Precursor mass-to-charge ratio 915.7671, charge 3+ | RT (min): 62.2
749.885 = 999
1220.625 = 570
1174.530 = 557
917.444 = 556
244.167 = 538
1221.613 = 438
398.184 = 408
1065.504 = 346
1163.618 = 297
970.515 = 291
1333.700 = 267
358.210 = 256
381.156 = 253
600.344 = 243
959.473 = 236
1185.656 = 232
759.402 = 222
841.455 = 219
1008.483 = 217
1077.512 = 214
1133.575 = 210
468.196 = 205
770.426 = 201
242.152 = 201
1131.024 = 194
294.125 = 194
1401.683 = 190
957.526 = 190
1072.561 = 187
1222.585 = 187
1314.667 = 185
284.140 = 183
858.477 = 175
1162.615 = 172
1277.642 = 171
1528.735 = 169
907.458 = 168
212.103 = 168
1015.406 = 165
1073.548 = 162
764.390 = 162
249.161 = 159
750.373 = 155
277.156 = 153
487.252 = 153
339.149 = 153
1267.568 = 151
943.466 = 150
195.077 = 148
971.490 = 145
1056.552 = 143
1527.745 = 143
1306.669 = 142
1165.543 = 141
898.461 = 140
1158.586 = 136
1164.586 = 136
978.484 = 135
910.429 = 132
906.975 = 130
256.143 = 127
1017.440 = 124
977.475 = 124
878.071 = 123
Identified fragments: y2 +PK = 244.17, y3 +N = 358.21, y4 +E = 487.25, y5 +L = 600.34, y7 +GI = 770.43, y9 +EA = 970.52, y10 +Y = 1133.58, y11 +S = 1220.63, y12 +I = 1333.70, y13 +H[Carbamidomethyl] = 1527.75, y13++ = 764.39, y16++ +NLM = 943.47, y18++ +DE = 1065.50, y19++ +M = 1131.02, y20++ +S = 1174.53, y21++ +W = 1267.57, b2 +NP = 212.10, b3 +W = 398.18, y20-H2O++ = 1165.54, b2-NH3 = 195.08, b3-NH3 = 381.16, b4-NH3 = 468.20
Suggested sequence: NPWSMDENLMH[Carbamidomethyl]ISYEAGILENPK
Certainty: probable, 85%
Chemical formula: C120H181N31O39S2 | Monoisotopic mass: 2744.2574 Da | Intensity explained: 40% | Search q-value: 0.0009 | Species: Homo sapiens | Neutral mass: 2744.279 Da | Stretches of unproven order: N1-P2, D6-E7, N8-M10, E15-A16, G17-I18, P22-K23

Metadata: The sample under study is from Homo sapiens. Experimental condition: material: kidney biopsy, formalin-fixed paraffin-embedded; clinical group: focal segmental glomerulosclerosis (children). Digestion: trypsin. Fragment spectra were generated by HCD and measured on Q Exactive HF.